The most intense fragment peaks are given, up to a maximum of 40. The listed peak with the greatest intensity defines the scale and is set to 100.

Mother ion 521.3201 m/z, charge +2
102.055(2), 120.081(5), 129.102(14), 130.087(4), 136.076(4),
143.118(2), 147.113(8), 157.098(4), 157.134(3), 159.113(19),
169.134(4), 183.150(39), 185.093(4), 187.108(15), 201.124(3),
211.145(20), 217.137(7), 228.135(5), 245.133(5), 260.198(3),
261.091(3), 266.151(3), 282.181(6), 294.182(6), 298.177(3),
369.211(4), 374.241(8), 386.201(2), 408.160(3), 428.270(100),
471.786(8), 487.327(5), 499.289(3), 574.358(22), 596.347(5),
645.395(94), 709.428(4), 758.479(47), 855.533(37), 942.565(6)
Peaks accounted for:
m/z 147.113: y1 +K
m/z 260.198: y2 +L
m/z 374.241: y3 +N
m/z 487.327: y4 +I
m/z 574.358: y5 +S
m/z 645.395: y6 +A
m/z 758.479: y7 +L
m/z 855.533: y8 +P
m/z 428.270: y8++
m/z 942.565: y9 +S
m/z 471.786: y9++
m/z 187.108: b2 +VS
m/z 129.102: y1-H2O
m/z 130.087: y1-NH3
m/z 266.151: b3-H2O
m/z 159.113: a2
m/z 157.098: SP-CO internal
m/z 183.150: PL-CO internal
m/z 185.093: SP internal
m/z 201.124: SI internal
m/z 211.145: PL internal
m/z 228.135: IN internal
m/z 282.181: PLA internal
m/z 298.177: SPL internal
m/z 386.201: ASIN internal
Proposed peptide: VSPLASINLK
Estimated confidence: 99%
Mods: none
Formula: C47H84N12O14
Calculated monoisotopic mass: 1040.6230 Da
Bond coverage: 9 of 9
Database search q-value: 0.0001
Protein: Putative (R)-citramalate synthase CimA (cimA, Q6LYH3)
Protein positions: 389-398
Protein's organism: Methanococcus maripaludis
Measured neutral mass: 1040.626 Da
Order not fixed by the main ion series: none

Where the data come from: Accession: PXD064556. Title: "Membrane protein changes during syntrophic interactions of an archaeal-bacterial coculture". Organisms in this study: Nitratidesulfovibrio vulgaris str. Hildenborough and Methanococcus maripaludis S2. Sample details: treatment: monoculture; material: whole cells; medium: CCMA medium, anaerobic, 37 °C; time: stationary phase. Digestion: trypsin. Note that the data were acquired on Orbitrap Exploris 480 with HCD fragmentation.